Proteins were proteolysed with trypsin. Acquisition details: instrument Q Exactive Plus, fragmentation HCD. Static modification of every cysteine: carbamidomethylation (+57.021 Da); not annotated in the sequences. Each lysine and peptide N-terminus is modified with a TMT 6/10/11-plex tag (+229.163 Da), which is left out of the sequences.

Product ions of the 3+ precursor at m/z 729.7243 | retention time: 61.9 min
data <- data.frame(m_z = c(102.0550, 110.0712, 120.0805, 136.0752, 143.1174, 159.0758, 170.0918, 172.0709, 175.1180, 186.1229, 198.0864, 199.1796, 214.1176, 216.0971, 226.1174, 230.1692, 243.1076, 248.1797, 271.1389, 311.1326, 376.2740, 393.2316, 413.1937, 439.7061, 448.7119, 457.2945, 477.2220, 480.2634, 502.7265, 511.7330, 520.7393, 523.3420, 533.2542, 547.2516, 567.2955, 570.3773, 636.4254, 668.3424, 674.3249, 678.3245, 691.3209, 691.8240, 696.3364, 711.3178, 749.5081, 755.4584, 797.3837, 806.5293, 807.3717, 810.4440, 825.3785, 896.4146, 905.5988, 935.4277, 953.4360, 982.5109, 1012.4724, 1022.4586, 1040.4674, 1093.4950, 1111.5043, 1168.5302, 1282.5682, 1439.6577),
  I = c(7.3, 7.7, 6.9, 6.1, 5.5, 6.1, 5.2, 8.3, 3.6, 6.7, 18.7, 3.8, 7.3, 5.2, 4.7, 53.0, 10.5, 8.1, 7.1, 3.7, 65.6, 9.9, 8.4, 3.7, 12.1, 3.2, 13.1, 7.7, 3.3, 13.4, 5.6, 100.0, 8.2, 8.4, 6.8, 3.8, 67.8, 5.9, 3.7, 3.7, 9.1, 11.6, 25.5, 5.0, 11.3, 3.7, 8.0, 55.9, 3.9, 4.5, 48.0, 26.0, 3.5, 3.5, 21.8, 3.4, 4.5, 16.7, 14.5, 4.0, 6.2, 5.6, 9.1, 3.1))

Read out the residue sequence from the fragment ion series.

The precursor ion at m/z 729.7243 carries charge 3+, so its neutral mass is 2186.151 Da.

Reading from the C-terminal end, the y series starts at water plus a proton (19.018):
y1 376.2740: +357.2562 = K(+229.16)
y2 523.3420: +147.0680 = F
y3 636.4254: +113.0834 = L/I
y4 749.5081: +113.0827 = L/I
y5 806.5293: +57.0212 = G
y6 905.5988: +99.0695 = V
Final y -> MH+: 1281.56 = a gap, not read here

b ladder as read from the N-terminus, with a proton (1.007) as the base:
b1 393.2316: +392.2243 = Y with the terminal +229.16
b2 480.2634: +87.0318 = S
b3 567.2955: +87.0321 = S
b4 696.3364: +129.0409 = E
b5 825.3785: +129.0421 = E
b6 896.4146: +71.0361 = A
b7 953.4360: +57.0214 = G
b8 1040.4674: +87.0314 = S
b9 1111.5043: +71.0369 = A
b10 1168.5302: +57.0259 = G
b11 1282.5682: +114.0380 = N

YSSEEAGSAGNVGIIFK, calculated mass 2186.162 Da, is the peptide that was matched. Note that the steps do not separate L from I.

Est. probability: 0.99
Fragment annotation: 102.0550 is imm(E) | 120.0805 is imm(F) | 136.0752 is imm(Y) | 159.0758 is SA internal | 172.0709 is GN internal | 186.1229 is NV-CO internal | 198.0864 is AGS-H2O internal | 214.1176 is NV internal | 216.0971 is AGS internal | 230.1692 is intact tag | 243.1076 is AGN internal | 271.1389 is GNV internal | 376.2740 is y(1) | 393.2316 is b(1) | 480.2634 is b(2) | 523.3420 is y(2) | 567.2955 is b(3) | 636.4254 is y(3) | 668.3424 is a(4) | 678.3245 is b(4)-H2O | 696.3364 is b(4) | 749.5081 is y(4) | 797.3837 is a(5) | 806.5293 is y(5) | 807.3717 is b(5)-H2O | 825.3785 is b(5) | 896.4146 is b(6) | 905.5988 is y(6) | 935.4277 is b(7)-H2O | 953.4360 is b(7) | 1012.4724 is a(8) | 1022.4586 is b(8)-H2O | 1040.4674 is b(8) | 1093.4950 is b(9)-H2O | 1111.5043 is b(9) | 1168.5302 is b(10) | 1282.5682 is b(11)